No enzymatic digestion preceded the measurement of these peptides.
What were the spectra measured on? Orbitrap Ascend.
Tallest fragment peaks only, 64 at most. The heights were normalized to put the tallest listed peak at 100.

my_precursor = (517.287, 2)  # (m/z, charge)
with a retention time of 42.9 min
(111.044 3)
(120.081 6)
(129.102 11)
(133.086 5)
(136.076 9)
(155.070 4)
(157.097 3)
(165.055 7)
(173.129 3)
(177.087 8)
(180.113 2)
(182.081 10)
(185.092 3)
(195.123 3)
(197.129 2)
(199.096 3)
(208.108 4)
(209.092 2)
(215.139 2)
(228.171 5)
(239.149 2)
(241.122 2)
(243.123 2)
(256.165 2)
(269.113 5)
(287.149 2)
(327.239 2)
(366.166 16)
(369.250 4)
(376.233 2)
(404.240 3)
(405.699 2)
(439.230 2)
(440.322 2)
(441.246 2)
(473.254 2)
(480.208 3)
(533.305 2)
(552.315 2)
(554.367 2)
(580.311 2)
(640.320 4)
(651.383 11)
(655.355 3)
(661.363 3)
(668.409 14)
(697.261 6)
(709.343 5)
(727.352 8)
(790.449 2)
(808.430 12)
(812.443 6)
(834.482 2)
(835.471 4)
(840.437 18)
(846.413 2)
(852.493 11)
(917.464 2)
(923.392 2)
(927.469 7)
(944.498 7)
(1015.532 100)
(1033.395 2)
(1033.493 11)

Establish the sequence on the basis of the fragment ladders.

The uncharged mass of the precursor at m/z 517.287 (2+) is 1032.559 Da.

The y series is read from the C-terminus and starts from water plus a proton (19.018):
y1 182.081: +163.063 = Y
y2 269.113: +87.032 = S
y3 366.166: +97.053 = P
y4 480.208: +114.042 = N
Subtract the last y ion from the whole peptide (MH+): 553.36 = a stretch that the mass alone does not identify

The b ladder begins at 1.007 (a proton) and is read from the N-terminus:
b2 228.171: +227.164 = a gap that may be K + V (this step gives no order)
b3 327.239: +99.068 = V
b4 440.322: +113.083 = L/I
b5 554.367: +114.045 = N
b6 668.409: +114.042 = N
b8 852.493: +184.084 = a gap that may be P + S (this step gives no order)
Delta (MH+ - H2O - last b): 163.06 = Y

Putting the steps together: (227.164 Da)VLNNPSY. This is not a full sequence. L = Leu or Ile.

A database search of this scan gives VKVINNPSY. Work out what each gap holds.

VK weighs 227.163, for the gap of 227.164.
The peptide's calculated mass is 1032.560 Da.

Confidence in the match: firm
Interpreted peaks:
ion	m/z
imm. Y	136.08
y1	182.08
b2	228.17
y2	269.11
b3	327.24
y3	366.17
internal INNP	439.23
b4	440.32
internal VINN	441.25
y4	480.21
b5	554.37
b6-NH3	651.38
b6	668.41
b8-H2O	834.48
b8-NH3	835.47
b8	852.49